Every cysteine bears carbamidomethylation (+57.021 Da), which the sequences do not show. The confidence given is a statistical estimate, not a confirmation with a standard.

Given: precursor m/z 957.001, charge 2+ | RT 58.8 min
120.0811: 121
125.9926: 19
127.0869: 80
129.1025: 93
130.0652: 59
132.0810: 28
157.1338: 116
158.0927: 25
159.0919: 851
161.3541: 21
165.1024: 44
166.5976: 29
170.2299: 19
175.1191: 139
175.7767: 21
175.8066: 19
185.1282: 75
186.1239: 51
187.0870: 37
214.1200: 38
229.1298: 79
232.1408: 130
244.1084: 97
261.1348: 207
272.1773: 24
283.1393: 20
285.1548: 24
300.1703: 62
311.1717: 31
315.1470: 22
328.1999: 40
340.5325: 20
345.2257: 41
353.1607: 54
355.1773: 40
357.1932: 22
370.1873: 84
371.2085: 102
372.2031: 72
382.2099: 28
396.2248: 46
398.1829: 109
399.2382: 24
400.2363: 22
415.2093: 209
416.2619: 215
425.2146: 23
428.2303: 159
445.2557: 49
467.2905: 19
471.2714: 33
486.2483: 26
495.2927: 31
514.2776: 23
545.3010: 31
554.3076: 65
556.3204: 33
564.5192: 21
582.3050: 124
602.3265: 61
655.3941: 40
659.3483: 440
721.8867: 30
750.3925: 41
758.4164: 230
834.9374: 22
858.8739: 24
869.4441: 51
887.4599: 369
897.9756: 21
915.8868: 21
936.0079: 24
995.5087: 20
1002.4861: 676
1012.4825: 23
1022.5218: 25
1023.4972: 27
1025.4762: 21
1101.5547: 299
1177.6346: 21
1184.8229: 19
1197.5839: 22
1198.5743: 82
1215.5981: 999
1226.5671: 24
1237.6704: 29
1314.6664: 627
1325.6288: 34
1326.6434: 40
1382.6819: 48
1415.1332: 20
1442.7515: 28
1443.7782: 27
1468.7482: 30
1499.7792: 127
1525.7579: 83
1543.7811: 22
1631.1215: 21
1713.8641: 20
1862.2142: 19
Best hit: ALWGK(+43.01)VNVDEVGGEALGR
Certainty: tentative, 50%
Other possibilities: (+43.01)-ALWGKVNVDEVGGEALGR - tentative, 50%
These differ only in where the modification sits.
From protein: Hemoglobin subunit beta (HBB, P68871)
Position in protein: 14-31
Fragment annotation (top candidate): y1 175.12 | y2 232.14 | y3 345.23 | y4 416.26 | y5 545.30 | y6 602.33 | y7 659.35 | y8 758.42 | y9 887.46 | y10 1002.49 | y11 1101.55 | y12 1215.60 | y13 1314.67 | b2 185.13 | b3 371.21 | b4 428.23 | y1-NH3 158.09 | y3-NH3 328.20 | y4-NH3 399.24 | y9-H2O 869.44 | y12-H2O 1197.58 | y12-NH3 1198.57 | y14-NH3 1468.75 | y15-NH3 1525.76 | b5-NH3 582.31 | a2 157.13 | a4 400.24 | internal VN-CO 186.12 | internal VN 214.12 | internal GK(+43.01) 229.13 | internal WG 244.11 | internal LW-CO 272.18 | internal LW 300.17 | internal LWG 357.19 | internal WGK(+43.01) 415.21 | internal WGK(+43.01)V 514.28 | imm W 159.09

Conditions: The biological source of the sample is Homo sapiens. Dissociation method: HCD.